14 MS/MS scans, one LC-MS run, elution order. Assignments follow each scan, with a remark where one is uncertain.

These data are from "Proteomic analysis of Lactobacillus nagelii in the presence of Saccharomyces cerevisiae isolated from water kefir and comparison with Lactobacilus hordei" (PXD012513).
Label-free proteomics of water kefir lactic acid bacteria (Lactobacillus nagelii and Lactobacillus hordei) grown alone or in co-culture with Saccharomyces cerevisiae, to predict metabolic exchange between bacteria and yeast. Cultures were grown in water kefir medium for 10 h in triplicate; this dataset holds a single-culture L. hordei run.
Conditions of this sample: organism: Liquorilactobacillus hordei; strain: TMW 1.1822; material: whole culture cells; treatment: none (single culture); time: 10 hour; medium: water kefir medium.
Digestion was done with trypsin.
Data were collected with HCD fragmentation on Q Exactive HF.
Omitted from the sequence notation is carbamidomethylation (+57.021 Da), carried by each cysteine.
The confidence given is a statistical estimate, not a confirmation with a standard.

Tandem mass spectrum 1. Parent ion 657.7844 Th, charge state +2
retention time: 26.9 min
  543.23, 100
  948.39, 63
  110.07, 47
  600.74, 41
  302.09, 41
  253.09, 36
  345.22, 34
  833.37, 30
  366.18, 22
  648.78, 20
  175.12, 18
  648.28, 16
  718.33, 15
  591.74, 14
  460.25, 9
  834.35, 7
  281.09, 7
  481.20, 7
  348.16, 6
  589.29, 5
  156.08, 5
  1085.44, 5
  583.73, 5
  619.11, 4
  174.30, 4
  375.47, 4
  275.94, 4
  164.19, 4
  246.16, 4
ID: IDHDDEEDVAR as its M+1 isotope - confident
PTMs: none | Cleavages seen: 10 of 10 | Protein: Divalent metal cation transporter (BSQ49_10330, A0A3S6QR63)
Identified fragments: y1 175.12; y2 246.16; y3 345.22; y4 460.25; y5 589.29; y6 718.33; y7 833.37; y8 948.39; y9 1085.44; y9²⁺ 543.23; y10²⁺ 600.74; b3 366.18; b4 481.20; y10-H2O²⁺ 591.74; b3-H2O 348.16; precursor-H2O²⁺ 648.28; int DH 253.09; immonium H 110.07; precursor-H2O²⁺ isotope 648.78

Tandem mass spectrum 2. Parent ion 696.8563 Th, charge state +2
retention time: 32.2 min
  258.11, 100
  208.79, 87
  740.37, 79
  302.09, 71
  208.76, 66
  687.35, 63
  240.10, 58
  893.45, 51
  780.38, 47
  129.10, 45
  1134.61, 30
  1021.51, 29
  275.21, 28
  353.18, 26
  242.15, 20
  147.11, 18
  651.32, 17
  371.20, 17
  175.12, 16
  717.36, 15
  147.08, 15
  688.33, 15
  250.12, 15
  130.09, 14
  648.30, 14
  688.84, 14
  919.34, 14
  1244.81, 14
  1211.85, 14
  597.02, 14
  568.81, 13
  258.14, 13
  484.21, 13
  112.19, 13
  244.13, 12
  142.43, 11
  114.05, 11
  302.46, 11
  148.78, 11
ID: EQIQLESSSDKK as its M+1 isotope - confident
PTMs: none | Cleavages seen: 7 of 11
Identified fragments: y1 147.11; y2 275.21; y6 651.32; y7 780.38; y8 893.45; y9 1021.51; y10 1134.61; b2 258.11; b3 371.20; y1-H2O 129.10; y1-NH3 130.09; b2-H2O 240.10; b3-H2O 353.18; precursor-H2O²⁺ 687.35; int QI 242.15; int DK 244.13

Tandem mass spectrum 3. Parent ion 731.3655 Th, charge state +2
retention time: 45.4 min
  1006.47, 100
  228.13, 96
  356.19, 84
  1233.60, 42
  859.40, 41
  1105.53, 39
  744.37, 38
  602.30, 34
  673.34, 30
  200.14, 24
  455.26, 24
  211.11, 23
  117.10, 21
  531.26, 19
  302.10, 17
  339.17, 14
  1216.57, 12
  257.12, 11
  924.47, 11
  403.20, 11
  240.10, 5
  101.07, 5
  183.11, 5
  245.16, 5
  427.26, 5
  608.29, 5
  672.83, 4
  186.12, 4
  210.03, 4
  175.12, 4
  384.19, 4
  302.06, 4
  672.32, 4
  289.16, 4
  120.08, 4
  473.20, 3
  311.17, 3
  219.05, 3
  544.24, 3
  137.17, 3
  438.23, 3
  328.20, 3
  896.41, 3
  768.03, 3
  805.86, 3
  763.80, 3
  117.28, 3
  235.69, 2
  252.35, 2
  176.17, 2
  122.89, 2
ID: VQQVFDAAAQNNR as its M+1 isotope - confident
PTMs: none | Cleavages seen: 11 of 12 | Protein: Ribonuclease J (rnj, A0A3Q8CYS2)
Identified fragments: y1 175.12; y2 289.16; y3 403.20; y4 531.26; y5 602.30; y6 673.34; y7 744.37; y8 859.40; y9 1006.47; y10 1105.53; y11 1233.60; b2 228.13; b3 356.19; b4 455.26; y11-NH3 1216.57; y11-H2O²⁺ 608.29; y12-H2O²⁺ 672.32; y12-NH3²⁺ 672.83; b2-NH3 211.11; b3-NH3 339.17; b4-NH3 438.23; a2 200.14; a3 328.20; a4 427.26; int QQ 257.12; immonium Q 101.07; immonium F 120.08

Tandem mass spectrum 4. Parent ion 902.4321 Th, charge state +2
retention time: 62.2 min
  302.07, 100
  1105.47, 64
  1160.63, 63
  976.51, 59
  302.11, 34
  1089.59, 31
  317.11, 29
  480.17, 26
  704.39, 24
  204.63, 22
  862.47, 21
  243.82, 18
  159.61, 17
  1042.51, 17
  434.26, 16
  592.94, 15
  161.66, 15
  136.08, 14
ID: SDNYYALNSAGNVSTVK as its M+1 isotope - confident
PTMs: none | Cleavages seen: 8 of 16 | Protein: Cell division protein DivIB (divIB, A0A3S6QXL2)
Identified fragments: y4 434.26; y7 704.39; y9 862.47; y10 976.51; y11 1089.59; y12 1160.63; b3 317.11; b4 480.17; immonium Y 136.08

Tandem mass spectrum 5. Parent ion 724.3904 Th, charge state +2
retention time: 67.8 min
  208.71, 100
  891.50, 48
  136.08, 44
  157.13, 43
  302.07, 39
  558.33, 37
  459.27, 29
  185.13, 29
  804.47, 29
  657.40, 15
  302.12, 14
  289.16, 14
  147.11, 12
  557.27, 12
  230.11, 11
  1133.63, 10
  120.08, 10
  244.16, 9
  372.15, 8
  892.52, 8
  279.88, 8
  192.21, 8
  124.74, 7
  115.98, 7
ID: AIENQSFVVAVNR as its M+1 isotope - confident
PTMs: none | Cleavages seen: 8 of 12 | Protein: Carbon-nitrogen hydrolase (BSQ49_01845, A0A3Q8C8N7)
Identified fragments: y2 289.16; y4 459.27; y5 558.33; y6 657.40; y7 804.47; y8 891.50; y10 1133.63; b2 185.13; a2 157.13; int ENQ 372.15; immonium F 120.08

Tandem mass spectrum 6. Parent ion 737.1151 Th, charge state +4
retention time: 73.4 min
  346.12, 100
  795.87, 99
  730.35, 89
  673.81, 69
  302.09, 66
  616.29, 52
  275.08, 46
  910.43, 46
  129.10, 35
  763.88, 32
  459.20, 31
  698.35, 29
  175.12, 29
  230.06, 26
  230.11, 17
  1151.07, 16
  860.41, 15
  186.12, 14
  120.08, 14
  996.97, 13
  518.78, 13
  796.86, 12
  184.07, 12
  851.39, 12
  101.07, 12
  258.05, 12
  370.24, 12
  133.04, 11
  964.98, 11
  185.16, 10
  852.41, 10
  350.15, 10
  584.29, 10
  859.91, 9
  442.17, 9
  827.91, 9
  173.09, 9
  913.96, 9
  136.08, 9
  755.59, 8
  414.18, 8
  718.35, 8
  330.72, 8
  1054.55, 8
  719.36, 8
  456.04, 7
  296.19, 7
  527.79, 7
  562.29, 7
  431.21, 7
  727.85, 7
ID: CNAIGKPVITATQMLDSM[+15.9949]QENPRPTR as its M+1 isotope - probable
PTMs: oxidation on M18 | Cleavages seen: 12 of 25 | Protein: Pyruvate kinase (BSQ49_06445, A0A3Q8CXL4)
Identified fragments: y1 175.12; y10²⁺ 616.29; y11²⁺ 673.81; y12²⁺ 730.35; y13²⁺ 795.87; y14²⁺ 859.91; y15²⁺ 910.43; y20²⁺ 1151.07; b2 275.08; b3 346.12; b4 459.20; b10²⁺ 527.79; y10-CH4SO²⁺ 584.29; y12-CH4SO²⁺ 698.35; y13-CH4SO²⁺ 763.88; y14-CH4SO²⁺ 827.91; y14-NH3²⁺ 851.39; b2-NH3 258.05; b4-NH3 442.17; b10-H2O²⁺ 518.78; a1 133.04; a4 431.21; int TA 173.09; int GK 186.12; int TQ 230.11; int AIGK 370.24; immonium Q 101.07; y14²⁺ isotope 860.41

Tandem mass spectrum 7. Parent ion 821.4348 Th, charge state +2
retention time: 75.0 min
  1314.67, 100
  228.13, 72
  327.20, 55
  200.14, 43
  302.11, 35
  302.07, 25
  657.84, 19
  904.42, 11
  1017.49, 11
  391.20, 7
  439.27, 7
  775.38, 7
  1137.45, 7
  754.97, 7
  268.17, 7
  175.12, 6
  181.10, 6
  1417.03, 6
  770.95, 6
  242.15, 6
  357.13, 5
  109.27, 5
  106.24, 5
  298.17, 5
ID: NLVPTVIEQSAQGER as its M+1 isotope - probable
PTMs: none | Cleavages seen: 6 of 14 | Protein: ATP-dependent Clp protease proteolytic subunit (clpP, A0A3S6QMX2)
Identified fragments: y1 175.12; y7 775.38; y8 904.42; y9 1017.49; y12 1314.67; y12²⁺ 657.84; b2 228.13; b3 327.20; a2 200.14; int VPT 298.17

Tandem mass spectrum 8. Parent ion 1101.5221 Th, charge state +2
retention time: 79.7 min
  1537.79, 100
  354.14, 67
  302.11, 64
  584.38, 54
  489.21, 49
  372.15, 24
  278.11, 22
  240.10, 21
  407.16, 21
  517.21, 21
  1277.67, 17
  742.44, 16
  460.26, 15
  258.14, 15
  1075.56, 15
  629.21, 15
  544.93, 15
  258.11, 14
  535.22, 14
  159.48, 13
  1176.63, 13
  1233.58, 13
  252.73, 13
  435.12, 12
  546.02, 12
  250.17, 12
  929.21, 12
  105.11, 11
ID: EQNYEPYTTADFGTPVIQK as its M+1 isotope - confident
PTMs: none | Cleavages seen: 9 of 18 | Protein: Citrate lyase alpha chain (BSQ49_11220, A0A3S6QRG6)
Identified fragments: y5 584.38; y7 742.44; y10 1075.56; y11 1176.63; y12 1277.67; y14 1537.79; b2 258.11; b3 372.15; b4 535.22; y2-NH3 258.14; b2-H2O 240.10; b3-H2O 354.14; b4-H2O 517.21; int NY 278.11; int NYE 407.16

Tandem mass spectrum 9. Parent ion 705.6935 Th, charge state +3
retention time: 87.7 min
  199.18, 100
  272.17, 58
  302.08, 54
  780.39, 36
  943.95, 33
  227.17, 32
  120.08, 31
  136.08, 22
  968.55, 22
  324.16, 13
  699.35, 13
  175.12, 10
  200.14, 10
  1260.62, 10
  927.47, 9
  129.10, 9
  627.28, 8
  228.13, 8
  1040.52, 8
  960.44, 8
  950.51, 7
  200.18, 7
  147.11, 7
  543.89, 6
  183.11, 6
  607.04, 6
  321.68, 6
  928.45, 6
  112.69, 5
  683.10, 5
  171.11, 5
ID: ILSTSDVHGYIFPTNFSSK as its M+2 isotope - probable
PTMs: none | Cleavages seen: 7 of 18 | Protein: Bifunctional metallophosphatase/5'-nucleotidase (BSQ49_09160, A0A3S6QQJ3)
Identified fragments: y1 147.11; y7 780.39; y8 927.47; y9 1040.52; y11 1260.62; y12²⁺ 699.35; y17²⁺ 943.95; b2 227.17; y1-H2O 129.10; a2 199.18; immonium F 120.08; immonium Y 136.08

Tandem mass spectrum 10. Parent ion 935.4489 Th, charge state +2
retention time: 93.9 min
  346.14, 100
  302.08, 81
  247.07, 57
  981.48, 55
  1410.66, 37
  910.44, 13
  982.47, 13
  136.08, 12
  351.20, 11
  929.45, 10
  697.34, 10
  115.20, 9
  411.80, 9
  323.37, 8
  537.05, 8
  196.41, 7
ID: MDVISDNIANVNTMGFK as its M+1 isotope - probable
PTMs: none | Cleavages seen: 7 of 16
Identified fragments: y3 351.20; y6 697.34; y8 910.44; y9 981.48; y13 1410.66; b2 247.07; b3 346.14

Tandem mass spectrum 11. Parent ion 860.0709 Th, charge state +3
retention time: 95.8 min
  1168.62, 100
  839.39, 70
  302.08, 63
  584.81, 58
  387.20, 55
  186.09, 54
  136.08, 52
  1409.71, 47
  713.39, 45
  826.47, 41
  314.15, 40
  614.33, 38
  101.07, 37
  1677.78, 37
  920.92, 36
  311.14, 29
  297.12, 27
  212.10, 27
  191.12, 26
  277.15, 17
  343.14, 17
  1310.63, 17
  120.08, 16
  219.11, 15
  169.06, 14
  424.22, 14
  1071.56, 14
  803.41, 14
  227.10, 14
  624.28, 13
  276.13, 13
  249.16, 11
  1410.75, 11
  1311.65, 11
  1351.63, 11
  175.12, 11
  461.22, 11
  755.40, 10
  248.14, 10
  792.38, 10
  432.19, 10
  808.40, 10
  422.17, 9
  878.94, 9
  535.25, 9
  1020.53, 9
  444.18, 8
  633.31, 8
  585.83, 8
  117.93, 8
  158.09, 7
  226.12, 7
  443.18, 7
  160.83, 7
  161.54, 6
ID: GQQFYLYPETDMTSIHQYIDK as its M+1 isotope - probable
PTMs: none | Cleavages seen: 7 of 20 | Protein: DNA repair protein RadA (radA, A0A3Q8CJU8)
Identified fragments: y6 803.41; y14 1677.78; y14²⁺ 839.39; y15²⁺ 920.92; b2 186.09; b3 314.15; b4 461.22; b5 624.28; b2-NH3 169.06; b3-NH3 297.12; b4-NH3 444.18; a2 158.09; int FYL 424.22; int PETD 443.18; immonium Q 101.07; immonium F 120.08; immonium Y 136.08

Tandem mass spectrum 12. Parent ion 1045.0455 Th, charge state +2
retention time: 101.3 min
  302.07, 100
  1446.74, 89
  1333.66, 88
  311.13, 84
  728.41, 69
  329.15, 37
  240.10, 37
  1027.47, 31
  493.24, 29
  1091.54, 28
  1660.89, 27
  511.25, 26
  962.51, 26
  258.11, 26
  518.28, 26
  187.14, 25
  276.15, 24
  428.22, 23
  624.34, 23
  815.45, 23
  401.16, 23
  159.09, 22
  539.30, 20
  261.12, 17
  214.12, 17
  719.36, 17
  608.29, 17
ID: EQAVTILNQEFSPIEIEK as its M+1 isotope - confident
PTMs: none | Cleavages seen: 11 of 17 | Protein: Uncharacterized protein (BSQ49_01820, A0A3Q8CL84)
Identified fragments: y2 276.15; y4 518.28; y6 728.41; y7 815.45; y8 962.51; y9 1091.54; y11 1333.66; y12 1446.74; y14 1660.89; b2 258.11; b3 329.15; b4 428.22; b2-H2O 240.10; b3-H2O 311.13; b5-H2O 511.25; b6-H2O 624.34

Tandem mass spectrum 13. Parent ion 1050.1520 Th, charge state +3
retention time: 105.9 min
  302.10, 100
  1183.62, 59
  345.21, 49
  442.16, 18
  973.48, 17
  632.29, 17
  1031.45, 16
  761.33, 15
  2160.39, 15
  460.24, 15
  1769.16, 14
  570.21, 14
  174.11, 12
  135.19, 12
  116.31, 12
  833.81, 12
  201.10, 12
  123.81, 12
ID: QSNEQLQEYFHGMGWEPILVEGDDPTK as its M+1 isotope - probable
PTMs: none | Cleavages seen: 7 of 26 | Protein: Probable phosphoketolase (BSQ49_05445, A0A3Q8CC37)
Identified fragments: y3 345.21; y4 460.24; y6 632.29; y7 761.33; y9 973.48; y11 1183.62; b17²⁺ 1031.45; b4-NH3 442.16; b5-NH3 570.21; int EGD 302.10

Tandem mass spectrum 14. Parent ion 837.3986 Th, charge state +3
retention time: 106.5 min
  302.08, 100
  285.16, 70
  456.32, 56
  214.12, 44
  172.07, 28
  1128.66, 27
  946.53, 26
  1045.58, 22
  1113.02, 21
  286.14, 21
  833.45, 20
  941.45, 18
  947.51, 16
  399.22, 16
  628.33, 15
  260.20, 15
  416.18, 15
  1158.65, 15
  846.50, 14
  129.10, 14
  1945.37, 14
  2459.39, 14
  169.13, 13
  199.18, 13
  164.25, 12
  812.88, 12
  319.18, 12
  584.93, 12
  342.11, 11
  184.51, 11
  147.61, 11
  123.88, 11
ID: NGIQTDWWFGERDDFADPVLK as its M+1 isotope - possible
Identified fragments: y2 260.20; y4 456.32; y18²⁺ 1113.02; b2 172.07; b3 285.16; y1-H2O 129.10